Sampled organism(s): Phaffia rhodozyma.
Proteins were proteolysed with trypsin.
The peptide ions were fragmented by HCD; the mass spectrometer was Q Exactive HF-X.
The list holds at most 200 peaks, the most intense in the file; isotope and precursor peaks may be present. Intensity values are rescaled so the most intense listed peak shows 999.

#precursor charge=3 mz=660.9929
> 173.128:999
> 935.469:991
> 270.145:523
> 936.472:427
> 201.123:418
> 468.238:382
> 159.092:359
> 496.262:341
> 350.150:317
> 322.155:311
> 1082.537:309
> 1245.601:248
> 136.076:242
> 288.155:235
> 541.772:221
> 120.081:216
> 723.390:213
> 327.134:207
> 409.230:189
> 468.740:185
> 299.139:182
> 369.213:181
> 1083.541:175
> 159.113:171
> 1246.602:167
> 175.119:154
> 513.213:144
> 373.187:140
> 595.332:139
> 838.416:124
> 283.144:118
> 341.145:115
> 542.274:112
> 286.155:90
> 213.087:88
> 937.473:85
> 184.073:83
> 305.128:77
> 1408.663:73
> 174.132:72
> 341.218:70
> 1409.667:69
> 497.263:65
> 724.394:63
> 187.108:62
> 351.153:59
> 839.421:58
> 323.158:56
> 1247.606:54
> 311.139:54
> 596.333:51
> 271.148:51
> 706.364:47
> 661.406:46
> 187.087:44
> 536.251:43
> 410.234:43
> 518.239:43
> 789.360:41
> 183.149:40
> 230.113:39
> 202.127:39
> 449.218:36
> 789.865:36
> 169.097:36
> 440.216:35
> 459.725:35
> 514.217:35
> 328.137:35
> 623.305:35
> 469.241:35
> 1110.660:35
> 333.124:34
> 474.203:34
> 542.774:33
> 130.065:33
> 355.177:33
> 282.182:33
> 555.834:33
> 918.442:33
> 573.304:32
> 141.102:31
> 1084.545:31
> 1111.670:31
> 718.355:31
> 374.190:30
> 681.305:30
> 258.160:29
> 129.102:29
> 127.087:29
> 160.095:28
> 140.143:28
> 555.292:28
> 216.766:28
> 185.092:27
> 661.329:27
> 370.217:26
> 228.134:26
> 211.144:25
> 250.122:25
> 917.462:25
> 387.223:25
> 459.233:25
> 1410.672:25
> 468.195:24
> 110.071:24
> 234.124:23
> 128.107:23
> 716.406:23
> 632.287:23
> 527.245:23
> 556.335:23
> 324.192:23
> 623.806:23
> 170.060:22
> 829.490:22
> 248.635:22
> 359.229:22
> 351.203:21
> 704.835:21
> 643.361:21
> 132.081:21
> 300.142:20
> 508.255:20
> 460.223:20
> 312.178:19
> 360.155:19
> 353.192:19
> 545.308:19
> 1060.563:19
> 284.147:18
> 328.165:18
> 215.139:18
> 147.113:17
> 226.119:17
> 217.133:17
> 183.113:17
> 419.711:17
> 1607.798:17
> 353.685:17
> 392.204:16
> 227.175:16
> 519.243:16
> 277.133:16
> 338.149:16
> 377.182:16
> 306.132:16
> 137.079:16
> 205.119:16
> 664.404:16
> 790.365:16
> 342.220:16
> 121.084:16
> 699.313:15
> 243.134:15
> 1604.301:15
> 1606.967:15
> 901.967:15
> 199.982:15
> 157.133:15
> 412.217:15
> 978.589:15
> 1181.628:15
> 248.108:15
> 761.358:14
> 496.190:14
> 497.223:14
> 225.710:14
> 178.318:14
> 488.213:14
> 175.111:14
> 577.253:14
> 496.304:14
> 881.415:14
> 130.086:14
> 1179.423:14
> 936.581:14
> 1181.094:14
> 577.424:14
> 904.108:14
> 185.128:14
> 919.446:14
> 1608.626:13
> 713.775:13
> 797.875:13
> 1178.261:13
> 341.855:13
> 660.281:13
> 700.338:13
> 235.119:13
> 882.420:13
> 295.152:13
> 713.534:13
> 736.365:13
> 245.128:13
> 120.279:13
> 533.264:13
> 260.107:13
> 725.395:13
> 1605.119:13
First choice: SLSVWYYFPDQVSPHR, 99%
Modifications: none
Chemical formula: C94H129N23O25
Calculated mass: 1979.9530 Da
Precursor error: +2.0 ppm
Share of listed intensity explained: 86%
Cleavages seen: 14 of 15
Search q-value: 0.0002
Protein match: 5'-3' exoribonuclease (A0A0F7SIS8)
Position in protein: 863-878
Species: Phaffia rhodozyma
Stretches of unproven order: S1-L2
Interpreted peaks:
173.128: a2
935.469: y8
270.145: b3-H2O
936.472: y8 13C
201.123: b2
468.238: y8(2+)
159.092: imm W
496.262: y4
350.150: internal WY
322.155: internal WY-CO
1082.537: y9
1245.601: y10
136.076: imm Y
288.155: b3
541.772: y9(2+)
120.081: imm F
723.390: y6
327.134: internal YY
409.230: y3
468.740: y8(2+) 13C
299.139: internal YY-CO
369.213: b4-H2O
1083.541: y9 13C
159.113: internal SV-CO
1246.602: y10 13C
175.119: y1
513.213: internal WYY
373.187: internal SVW
595.332: y5
838.416: y7
283.144: internal YF-CO
341.145: internal PDQ
542.274: y9(2+) 13C
286.155: internal VW
213.087: internal PD
937.473: y8 13C2
1408.663: y11
174.132: a2 13C
1409.667: y11 13C
497.263: y4 13C
724.394: y6 13C
187.108: internal SV
351.153: internal WY 13C
839.421: y7 13C
323.158: internal WY-CO 13C
1247.606: y10 13C2
311.139: internal YF
596.333: y5 13C
271.148: b3-H2O 13C
706.364: y6-NH3
536.251: internal SVWY
410.234: y3 13C
789.360: y12-NH3(2+)
202.127: b2 13C
449.218: internal VWY
789.865: y12-NH3(2+) 13C
169.097: internal SV-H2O
440.216: internal PDQV
459.725: y8-NH3(2+)
514.217: internal WYY 13C
328.137: internal YY 13C
623.305: y10(2+)
469.241: y8(2+) 13C2
474.203: internal YYF
542.774: y9(2+) 13C2
355.177: internal SVW-H2O
918.442: y8-NH3
573.304: b5
1084.545: y9 13C2
718.355: b6-H2O
374.190: internal SVW 13C
258.160: internal VW-CO
160.095: imm W 13C
555.292: b5-H2O
185.092: internal SP
370.217: b4-H2O 13C
228.134: internal QV
917.462: y8-H2O
387.223: b4
459.233: y8-H2O(2+)
1410.672: y11 13C2
110.071: imm H
527.245: internal PDQVS
623.806: y10(2+) 13C
248.635: y4(2+)
359.229: a4
704.835: y11(2+)
300.142: internal YY-CO 13C
460.223: y8-NH3(2+) 13C
312.178: y2
360.155: internal FPD
353.192: y6-H2O(2+)
545.308: a5
284.147: internal YF-CO 13C
217.133: internal FP-CO
183.113: b2-H2O
419.711: y7(2+)
353.685: y6-NH3(2+)
392.204: y3-NH3
137.079: imm Y 13C
205.119: y3(2+)
790.365: y12-NH3(2+) 13C2
121.084: imm F 13C
412.217: internal QVSP
488.213: internal FPDQ
881.415: b7-H2O
919.446: y8-NH3 13C
797.875: y12(2+)
660.281: internal WYYF
235.119: internal PH
882.420: b7-H2O 13C
295.152: y2-NH3
736.365: b6
245.128: internal FP
533.264: y9-NH3(2+)
725.395: y6 13C2